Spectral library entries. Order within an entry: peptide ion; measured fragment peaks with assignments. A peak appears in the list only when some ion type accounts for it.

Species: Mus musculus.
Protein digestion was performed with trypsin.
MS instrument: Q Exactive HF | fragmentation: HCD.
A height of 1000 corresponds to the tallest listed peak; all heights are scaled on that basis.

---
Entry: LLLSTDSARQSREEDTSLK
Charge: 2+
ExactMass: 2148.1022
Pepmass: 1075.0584
MZ: [227.178, 448.277, 563.312, 692.340, 744.883, 753.878, 793.908, 811.407, 821.396, 851.423, 945.464, 1002.007, 1046.529, 1066.053]
RelativeIntensity: [34, 78, 31, 29, 46, 624, 90, 29, 27, 991, 51, 103, 41, 1000]
annotation: ["b2", "y4", "y5", "y6", "y13-H2O^2+", "y13^2+", "b14^2+", "y14^2+", "y7", "b15^2+", "b17^2+", "b18^2+", "y9-H2O", "precursor-H2O^2+"]
Confidence: 0.99

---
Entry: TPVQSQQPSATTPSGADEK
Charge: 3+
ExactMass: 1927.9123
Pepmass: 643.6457
MZ: [101.071, 129.102, 147.113, 199.108, 216.099, 258.145, 276.156, 313.151, 325.188, 352.165, 402.693, 426.234, 428.178, 519.243, 606.276, 623.316, 641.326, 703.325, 751.370, 752.360, 769.385, 804.371, 905.420, 958.449, 976.453, 1160.540]
RelativeIntensity: [147, 141, 175, 84, 79, 93, 118, 71, 100, 179, 70, 110, 153, 103, 137, 131, 153, 1000, 109, 101, 332, 182, 139, 77, 107, 82]
annotation: ["Imm-Q", "y1-H2O", "y1", "b2", "internal SGA", "y2-H2O", "y2", "internal QPS", "internal PVQ", "y7^2+", "y8^2+", "b4", "internal PSGAD", "y5", "y6", "b6-H2O", "b6", "y7", "b7-H2O", "y15^2+", "b7", "y8", "y9", "y10-H2O", "y10", "y12"]
Confidence: 0.99

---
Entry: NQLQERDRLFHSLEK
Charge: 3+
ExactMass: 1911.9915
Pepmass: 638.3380
MZ: [101.072, 110.072, 120.081, 129.102, 130.086, 147.113, 201.124, 243.110, 258.145, 276.155, 476.274, 515.299, 632.332, 632.667, 650.848, 710.854, 719.370, 753.883, 754.375, 762.890, 819.430, 827.442, 835.956, 875.442, 883.949]
RelativeIntensity: [140, 293, 142, 782, 586, 864, 102, 141, 490, 333, 93, 109, 354, 477, 212, 103, 375, 174, 276, 425, 412, 201, 176, 205, 1000]
annotation: ["Imm-Q", "Imm-H", "Imm-F", "y1-H2O", "y1-NH3", "y1", "internal SL", "b2", "y2-H2O", "y2", "y4", "y8^2+", "precursor-H2O^3+", "precursor-NH3^3+", "b10^2+", "b11-NH3^2+", "b11^2+", "b12-H2O^2+", "b12-NH3^2+", "b12^2+", "b13^2+", "y13-NH3^2+", "y13^2+", "b14-NH3^2+", "b14^2+"]
Confidence: 0.99

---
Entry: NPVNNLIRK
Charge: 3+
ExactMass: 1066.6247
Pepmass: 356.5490
MZ: [129.102, 130.086, 147.113, 303.214, 311.175, 318.535, 370.723, 379.239, 416.298, 428.774, 529.384, 643.424, 757.468]
RelativeIntensity: [1000, 701, 786, 233, 128, 261, 144, 138, 775, 200, 108, 177, 275]
annotation: ["y1-H2O", "y1-NH3", "y1", "y2", "b3", "y8^3+", "y6-NH3^2+", "y6^2+", "y3", "y7^2+", "y4", "y5", "y6"]
Confidence: 0.99